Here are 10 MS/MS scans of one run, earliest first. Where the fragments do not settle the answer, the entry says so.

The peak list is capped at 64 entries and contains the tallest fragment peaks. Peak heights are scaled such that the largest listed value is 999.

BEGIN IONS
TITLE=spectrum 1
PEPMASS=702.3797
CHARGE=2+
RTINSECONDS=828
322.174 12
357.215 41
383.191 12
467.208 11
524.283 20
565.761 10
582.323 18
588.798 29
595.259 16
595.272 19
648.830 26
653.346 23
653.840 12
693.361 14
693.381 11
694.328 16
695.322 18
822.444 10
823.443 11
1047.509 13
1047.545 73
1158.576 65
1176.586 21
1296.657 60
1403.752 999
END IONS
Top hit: VKEPQKVEW(kyn)EK (confidence 85%) / anything else (confidence 15%)
Precursor error: -0.6 ppm
Taxon: Caulobacter vibrioides
Annotated peaks:
595.272 → y4
694.328 → y5
822.444 → y6
1047.545 → y8
524.283 → y8^2
1176.586 → y9
588.798 → y9^2
357.215 → b3
582.323 → b5
1158.576 → y9-H2O
693.381 → p-H2O^2
1403.752 → p

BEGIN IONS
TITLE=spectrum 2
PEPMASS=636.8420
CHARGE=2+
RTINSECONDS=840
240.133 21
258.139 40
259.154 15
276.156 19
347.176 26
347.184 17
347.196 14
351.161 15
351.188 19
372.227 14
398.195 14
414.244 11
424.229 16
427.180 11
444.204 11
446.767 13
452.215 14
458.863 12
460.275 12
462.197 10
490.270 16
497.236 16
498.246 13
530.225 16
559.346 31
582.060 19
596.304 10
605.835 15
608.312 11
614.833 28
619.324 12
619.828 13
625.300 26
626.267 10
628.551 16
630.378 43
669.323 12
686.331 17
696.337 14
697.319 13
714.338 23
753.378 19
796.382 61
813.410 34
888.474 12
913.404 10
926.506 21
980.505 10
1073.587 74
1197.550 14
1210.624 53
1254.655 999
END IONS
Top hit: QAK(cam)EEAVLAEK (confidence 75%) / anything else (confidence 25%)
Annotated peaks:
276.156 → y2
347.196 → y3
460.275 → y4
559.346 → y5
630.378 → y6
888.474 → y8
1073.587 → y9
714.338 → b6
813.410 → b7
926.506 → b8
497.236 → b4-NH3
625.300 → b5-H2O
626.267 → b5-NH3
696.337 → b6-H2O
697.319 → b6-NH3
796.382 → b7-NH3
980.505 → b9-NH3
490.270 → b9-H2O^2

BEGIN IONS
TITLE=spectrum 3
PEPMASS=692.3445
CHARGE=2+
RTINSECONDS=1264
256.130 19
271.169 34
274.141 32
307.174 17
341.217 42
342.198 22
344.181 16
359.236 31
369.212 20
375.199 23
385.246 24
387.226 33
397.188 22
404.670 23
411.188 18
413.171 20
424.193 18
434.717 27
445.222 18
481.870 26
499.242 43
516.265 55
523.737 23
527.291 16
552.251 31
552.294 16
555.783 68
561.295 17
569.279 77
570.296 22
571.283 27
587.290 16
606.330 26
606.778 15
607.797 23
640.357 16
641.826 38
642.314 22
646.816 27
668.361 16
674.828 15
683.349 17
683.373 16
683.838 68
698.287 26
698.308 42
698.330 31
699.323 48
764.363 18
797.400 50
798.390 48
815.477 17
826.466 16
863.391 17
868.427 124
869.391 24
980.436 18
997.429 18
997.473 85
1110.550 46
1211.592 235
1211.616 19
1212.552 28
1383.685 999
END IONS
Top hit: TATLEAVEH(cam)AER (confidence 75%) / anything else (confidence 25%)
Annotated peaks:
375.199 → y3
569.279 → y4
698.330 → y5
797.400 → y6
868.427 → y7
434.717 → y7^2
997.473 → y8
499.242 → y8^2
1110.550 → y9
555.783 → y9^2
1211.592 → y10
641.826 → y11^2
274.141 → b3
387.226 → b4
516.265 → b5
552.251 → y4-NH3
980.436 → y8-NH3
256.130 → b3-H2O
369.212 → b4-H2O
668.361 → b7-H2O
683.349 → p-H2O^2
683.838 → p-NH3^2
1383.685 → p
344.181 → int. TLE

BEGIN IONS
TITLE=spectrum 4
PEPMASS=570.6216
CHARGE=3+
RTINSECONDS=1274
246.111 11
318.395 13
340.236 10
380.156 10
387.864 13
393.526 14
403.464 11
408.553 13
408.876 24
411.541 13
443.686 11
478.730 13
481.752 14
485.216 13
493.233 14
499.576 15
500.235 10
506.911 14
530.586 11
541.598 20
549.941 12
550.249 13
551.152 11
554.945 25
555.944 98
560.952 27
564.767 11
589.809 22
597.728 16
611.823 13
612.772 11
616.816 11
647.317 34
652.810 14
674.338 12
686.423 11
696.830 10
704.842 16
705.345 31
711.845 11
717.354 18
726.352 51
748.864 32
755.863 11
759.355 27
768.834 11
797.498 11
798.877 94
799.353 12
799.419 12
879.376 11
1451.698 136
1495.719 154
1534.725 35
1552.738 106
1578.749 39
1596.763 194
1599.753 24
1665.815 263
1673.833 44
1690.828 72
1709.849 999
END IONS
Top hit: ITSADQSATLIGNKPR with a calcium ion in place of two protons (+37.947 Da); the site is not settled (confidence 30%) / anything else (confidence 70%)
Annotated peaks:
797.498 → y7
704.842 → y13^2
1495.719 → y14
1596.763 → y15
798.877 → y15^2
1578.749 → y15-H2O
759.355 → b15-H2O^2
1709.849 → p

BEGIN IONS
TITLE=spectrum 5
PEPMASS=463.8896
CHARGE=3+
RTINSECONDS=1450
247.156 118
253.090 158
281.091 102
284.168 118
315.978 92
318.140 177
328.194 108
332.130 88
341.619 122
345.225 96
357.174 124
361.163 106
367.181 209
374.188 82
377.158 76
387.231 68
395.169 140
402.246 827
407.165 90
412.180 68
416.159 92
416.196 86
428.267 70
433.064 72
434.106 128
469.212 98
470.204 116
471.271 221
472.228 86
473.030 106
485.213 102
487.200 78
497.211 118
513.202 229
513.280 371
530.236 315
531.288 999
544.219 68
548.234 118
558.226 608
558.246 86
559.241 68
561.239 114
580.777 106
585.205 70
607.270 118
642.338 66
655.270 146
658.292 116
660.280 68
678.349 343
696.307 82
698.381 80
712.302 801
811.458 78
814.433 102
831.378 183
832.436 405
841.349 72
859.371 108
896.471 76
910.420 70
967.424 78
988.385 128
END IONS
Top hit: AADHYPGFEGVAR (confidence 99%)
Precursor error: -0.2 ppm
Taxon: Caulobacter vibrioides
Specificity: one end was not made by the enzyme
Annotated peaks:
345.225 → y3
402.246 → y4
531.288 → y5
678.349 → y6
832.436 → y8
395.169 → b4
558.226 → b5
655.270 → b6
712.302 → b7
859.371 → b8
328.194 → y3-NH3
513.280 → y5-H2O
814.433 → y8-H2O
377.158 → b4-H2O
841.349 → b8-H2O
530.236 → a5
831.378 → a8
253.090 → int. DH
357.174 → int. EGVA

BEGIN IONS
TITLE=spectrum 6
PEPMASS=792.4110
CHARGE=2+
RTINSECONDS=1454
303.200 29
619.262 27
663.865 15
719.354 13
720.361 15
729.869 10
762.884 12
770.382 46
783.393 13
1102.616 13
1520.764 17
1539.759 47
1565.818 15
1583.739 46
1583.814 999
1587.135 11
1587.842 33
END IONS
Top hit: GAESHHTVVLIDGVK plus a sodium ion in place of a proton (+21.982 Da), site not determined (confidence 40%) / anything else (confidence 60%)
Annotated peaks:
303.200 → y3
1102.616 → y10
663.865 → y12^2
619.262 → b6
719.354 → b14^2
783.393 → p-H2O^2
1583.814 → p

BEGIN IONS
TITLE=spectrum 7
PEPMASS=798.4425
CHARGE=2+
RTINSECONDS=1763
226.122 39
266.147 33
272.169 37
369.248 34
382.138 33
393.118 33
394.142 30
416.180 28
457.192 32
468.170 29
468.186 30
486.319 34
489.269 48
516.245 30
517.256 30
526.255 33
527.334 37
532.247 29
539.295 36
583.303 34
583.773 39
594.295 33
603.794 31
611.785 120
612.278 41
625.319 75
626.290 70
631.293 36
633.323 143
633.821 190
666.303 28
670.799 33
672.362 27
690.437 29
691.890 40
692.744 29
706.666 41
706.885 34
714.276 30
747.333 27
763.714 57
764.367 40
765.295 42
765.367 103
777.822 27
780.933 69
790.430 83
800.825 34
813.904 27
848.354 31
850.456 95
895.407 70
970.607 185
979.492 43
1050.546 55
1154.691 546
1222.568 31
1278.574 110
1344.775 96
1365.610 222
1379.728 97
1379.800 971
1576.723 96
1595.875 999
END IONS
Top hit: not identified

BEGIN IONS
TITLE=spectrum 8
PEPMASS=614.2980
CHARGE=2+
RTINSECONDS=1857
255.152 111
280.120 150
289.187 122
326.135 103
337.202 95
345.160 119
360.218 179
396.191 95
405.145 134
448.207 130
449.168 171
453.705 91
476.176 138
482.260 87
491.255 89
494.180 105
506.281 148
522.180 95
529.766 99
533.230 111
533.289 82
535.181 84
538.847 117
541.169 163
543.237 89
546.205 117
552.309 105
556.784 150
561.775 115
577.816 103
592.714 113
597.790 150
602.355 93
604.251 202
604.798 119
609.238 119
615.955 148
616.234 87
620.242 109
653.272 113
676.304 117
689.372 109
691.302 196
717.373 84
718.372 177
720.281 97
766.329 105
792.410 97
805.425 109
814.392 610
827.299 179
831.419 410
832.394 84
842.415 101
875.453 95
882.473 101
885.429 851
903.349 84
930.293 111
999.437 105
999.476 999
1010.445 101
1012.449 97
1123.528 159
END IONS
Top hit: DLNAN(-nh3)DLEAAAK (confidence 30%) / DLNAN(-nh3)DIEAAAK (confidence 30%) / DLN(-nh3)ANDLEAAAK (confidence 10%) / anything else (confidence 30%)
Annotated peaks for the leading candidate:
289.187 → y3
360.218 → y4
602.355 → y6
717.373 → y7
814.392 → y8
885.429 → y9
999.476 → y10
556.784 → y11^2
1010.445 → b10
326.135 → b3-NH3
396.191 → b4-H2O

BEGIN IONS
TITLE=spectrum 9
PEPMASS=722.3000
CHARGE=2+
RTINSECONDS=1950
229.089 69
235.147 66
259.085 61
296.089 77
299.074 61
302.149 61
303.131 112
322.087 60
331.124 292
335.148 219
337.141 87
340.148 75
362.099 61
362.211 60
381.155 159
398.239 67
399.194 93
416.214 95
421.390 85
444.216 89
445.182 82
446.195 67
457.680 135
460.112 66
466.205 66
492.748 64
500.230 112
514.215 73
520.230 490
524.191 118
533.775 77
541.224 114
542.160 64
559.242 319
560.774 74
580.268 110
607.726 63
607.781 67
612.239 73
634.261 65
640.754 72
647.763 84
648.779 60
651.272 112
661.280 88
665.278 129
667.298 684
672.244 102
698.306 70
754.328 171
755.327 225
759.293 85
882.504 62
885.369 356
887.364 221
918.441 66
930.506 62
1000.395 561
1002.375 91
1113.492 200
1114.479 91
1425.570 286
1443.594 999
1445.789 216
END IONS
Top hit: NN(deam)TLDMSFGQC(cam)R (confidence 55%) / N(deam)NTLDMSFGQC(cam)R (confidence 40%)
Taxon: Caulobacter vibrioides
Annotated peaks for the leading candidate:
335.148 → y2
520.230 → y4
667.298 → y5
754.328 → y6
885.369 → y7
1000.395 → y8
1113.492 → y9
665.278 → y11^2
331.124 → b3
444.216 → b4
559.242 → b5
541.224 → b5-H2O
759.293 → b7-H2O
303.131 → a3
416.214 → a4
1443.594 → p

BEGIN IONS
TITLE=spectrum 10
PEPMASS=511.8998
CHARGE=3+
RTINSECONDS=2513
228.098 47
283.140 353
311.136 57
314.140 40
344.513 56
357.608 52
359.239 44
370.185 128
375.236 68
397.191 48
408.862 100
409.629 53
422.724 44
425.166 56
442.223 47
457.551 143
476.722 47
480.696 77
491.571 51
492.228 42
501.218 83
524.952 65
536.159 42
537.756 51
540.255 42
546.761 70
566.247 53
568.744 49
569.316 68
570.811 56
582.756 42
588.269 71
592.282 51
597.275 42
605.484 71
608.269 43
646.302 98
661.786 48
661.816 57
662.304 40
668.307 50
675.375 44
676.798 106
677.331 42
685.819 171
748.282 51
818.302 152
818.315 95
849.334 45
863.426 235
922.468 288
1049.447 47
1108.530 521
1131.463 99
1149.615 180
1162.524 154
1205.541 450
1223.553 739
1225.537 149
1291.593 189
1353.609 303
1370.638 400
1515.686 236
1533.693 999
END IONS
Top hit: unassigned

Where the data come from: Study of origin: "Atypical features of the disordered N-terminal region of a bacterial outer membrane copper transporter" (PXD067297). Organism of origin: Caulobacter vibrioides NA1000. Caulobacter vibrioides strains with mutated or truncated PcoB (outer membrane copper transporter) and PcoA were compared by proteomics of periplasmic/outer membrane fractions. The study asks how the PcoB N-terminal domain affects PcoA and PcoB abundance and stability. Sample conditions: strain: NA1000; medium: PYE. The proteins underwent trypsin digestion. Mass spectrometer: timsTOF Pro.